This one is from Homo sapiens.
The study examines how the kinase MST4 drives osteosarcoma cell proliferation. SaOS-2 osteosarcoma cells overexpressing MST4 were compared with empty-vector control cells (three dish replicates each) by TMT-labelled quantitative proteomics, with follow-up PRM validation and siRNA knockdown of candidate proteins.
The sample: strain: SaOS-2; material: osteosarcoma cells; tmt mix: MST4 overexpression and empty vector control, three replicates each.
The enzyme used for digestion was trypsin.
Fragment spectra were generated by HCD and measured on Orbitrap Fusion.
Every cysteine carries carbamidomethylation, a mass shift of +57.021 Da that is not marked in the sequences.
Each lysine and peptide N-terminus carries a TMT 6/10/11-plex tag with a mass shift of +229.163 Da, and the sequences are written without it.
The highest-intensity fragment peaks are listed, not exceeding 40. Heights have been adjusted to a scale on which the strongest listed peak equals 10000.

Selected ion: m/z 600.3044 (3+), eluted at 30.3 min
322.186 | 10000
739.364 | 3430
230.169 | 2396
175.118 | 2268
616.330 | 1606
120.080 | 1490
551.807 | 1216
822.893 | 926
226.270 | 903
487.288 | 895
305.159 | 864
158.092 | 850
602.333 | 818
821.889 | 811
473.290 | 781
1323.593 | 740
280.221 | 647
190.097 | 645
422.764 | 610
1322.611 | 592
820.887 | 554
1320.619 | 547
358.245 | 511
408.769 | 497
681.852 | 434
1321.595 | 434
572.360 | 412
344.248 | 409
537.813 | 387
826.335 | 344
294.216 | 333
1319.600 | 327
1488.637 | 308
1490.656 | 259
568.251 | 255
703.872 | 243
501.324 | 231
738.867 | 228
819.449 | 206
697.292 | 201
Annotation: 175.118 y1+ | 322.186 y2+ | 568.251 y4+ | 697.292 y5+ | 826.335 y6+ | 294.216 b1++ | 358.245 b2++ | 422.764 b3++ | 487.288 b4++ | 551.807 b5++ | 616.330 b6++ | 681.852 b7++ | 739.364 b8++ | 158.092 y1-NH3+ | 305.159 y2-NH3+ | 120.080 Imm-F | 230.169 cleaved tag
Candidate: KQEEEEMDFR
Match probability: 99%
Mods: only the fixed ones | Chemical formula: C71[13C]8H125N17[15N]2O26S | Bond coverage: 9 of 9 | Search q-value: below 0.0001 | Protein match: RAC-alpha serine/threonine-protein kinase (AKT1, P31749) | Protein positions: 112-121 | Organism: Homo sapiens | Residues whose order the peaks leave open: none